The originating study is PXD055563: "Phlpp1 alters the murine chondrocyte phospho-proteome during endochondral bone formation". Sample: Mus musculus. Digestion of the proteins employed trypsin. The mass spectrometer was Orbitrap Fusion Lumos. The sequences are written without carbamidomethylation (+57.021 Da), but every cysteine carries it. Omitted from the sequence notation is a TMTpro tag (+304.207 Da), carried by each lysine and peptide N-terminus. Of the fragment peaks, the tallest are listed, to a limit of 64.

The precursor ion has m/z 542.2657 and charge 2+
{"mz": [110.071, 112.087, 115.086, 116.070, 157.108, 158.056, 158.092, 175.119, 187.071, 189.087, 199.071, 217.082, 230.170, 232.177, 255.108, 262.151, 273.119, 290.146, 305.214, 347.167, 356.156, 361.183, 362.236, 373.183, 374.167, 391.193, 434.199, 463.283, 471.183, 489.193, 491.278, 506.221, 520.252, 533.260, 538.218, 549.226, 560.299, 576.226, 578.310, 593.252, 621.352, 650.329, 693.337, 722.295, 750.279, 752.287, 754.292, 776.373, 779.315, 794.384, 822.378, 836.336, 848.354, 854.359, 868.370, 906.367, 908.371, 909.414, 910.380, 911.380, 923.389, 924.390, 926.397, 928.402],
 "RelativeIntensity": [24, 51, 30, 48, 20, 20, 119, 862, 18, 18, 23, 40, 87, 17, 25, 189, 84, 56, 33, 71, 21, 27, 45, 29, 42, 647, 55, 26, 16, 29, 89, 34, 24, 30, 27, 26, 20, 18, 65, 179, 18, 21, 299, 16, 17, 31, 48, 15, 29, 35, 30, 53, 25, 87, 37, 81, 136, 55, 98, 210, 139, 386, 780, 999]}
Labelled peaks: 112.087 is Imm-R-NH3, 157.108 is y1-H2O, 158.092 is y1-NH3, 175.119 is y1, 189.087 is int. ES-CO, 199.071 is int. ES-H2O, 217.082 is int. ES, 273.119 is y2-NH3, 290.146 is y2, 305.214 is whole tag, 362.236 is b1, 373.183 is y3-H2O, 374.167 is y3-NH3, 391.193 is y3, 463.283 is a2, 489.193 is y4-NH3, 491.278 is b2, 506.221 is y4, 533.260 is precursor-H2O++, 560.299 is b3-H2O, 576.226 is y5-NH3, 578.310 is b3, 593.252 is y5, 693.337 is b4, 722.295 is y6, 776.373 is b5-H2O, 794.384 is b5, 909.414 is b6
Assignment: GESDTDR (99%)
Mods: only the fixed ones
Molecular formula: C36[13C]7H71N11[15N]2O19
Error: +0.3 ppm
Order not fixed by the main ion series: none